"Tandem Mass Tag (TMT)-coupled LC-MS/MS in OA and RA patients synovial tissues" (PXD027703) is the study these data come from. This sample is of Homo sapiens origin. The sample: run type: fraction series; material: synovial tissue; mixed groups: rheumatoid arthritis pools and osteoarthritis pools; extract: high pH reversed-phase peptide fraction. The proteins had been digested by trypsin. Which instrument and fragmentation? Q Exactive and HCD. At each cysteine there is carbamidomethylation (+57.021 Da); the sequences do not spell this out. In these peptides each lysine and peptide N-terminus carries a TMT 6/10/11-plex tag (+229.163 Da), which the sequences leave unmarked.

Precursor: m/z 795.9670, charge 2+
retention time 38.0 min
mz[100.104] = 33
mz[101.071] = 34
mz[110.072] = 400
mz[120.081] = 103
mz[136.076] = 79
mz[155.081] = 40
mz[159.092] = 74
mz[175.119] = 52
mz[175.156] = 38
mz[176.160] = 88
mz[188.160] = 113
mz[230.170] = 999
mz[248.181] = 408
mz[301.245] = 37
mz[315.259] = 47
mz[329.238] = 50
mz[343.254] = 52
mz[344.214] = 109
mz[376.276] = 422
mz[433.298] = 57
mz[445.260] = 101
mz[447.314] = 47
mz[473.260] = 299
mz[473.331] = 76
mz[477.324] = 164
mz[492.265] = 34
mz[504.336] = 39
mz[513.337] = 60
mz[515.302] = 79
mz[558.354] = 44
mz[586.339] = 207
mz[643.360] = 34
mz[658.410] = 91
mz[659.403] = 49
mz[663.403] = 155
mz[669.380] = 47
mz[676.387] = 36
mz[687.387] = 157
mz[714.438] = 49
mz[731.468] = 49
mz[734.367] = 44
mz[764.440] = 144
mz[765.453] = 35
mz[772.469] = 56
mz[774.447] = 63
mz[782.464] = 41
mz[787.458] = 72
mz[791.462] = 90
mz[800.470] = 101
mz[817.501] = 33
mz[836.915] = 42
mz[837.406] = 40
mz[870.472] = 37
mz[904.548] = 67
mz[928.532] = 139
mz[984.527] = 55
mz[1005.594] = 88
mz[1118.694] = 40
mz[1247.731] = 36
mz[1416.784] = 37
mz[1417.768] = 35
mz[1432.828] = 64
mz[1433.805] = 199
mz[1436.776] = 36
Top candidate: NEITLQWTK (prob. 99%)
Modifications: only the fixed ones | Chemical formula: C67[13C]8H121N15[15N]2O20 | Calculated mass: 1589.9183 Da | Precursor mass error: +0.7 ppm | Share of listed intensity explained: 51% | Bond coverage: 8 of 8 | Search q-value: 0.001 | Protein: Titin (TTN, Q8WZ42) | Order not shown by the fragments: none
Fragment ions:
y1 376.276
y2 477.324
y3 663.403
y4 791.462
y5 904.548
y6 1005.594
y8 1247.731
b1 344.214
b2 473.260
b3 586.339
b4 687.387
b5 800.470
b6 928.532
b4-H2O 669.380
b5-H2O 782.464
a2 445.260
prec-NH3^2 787.458
Imm-Q 101.071
Imm-W 159.092
intact tag 230.170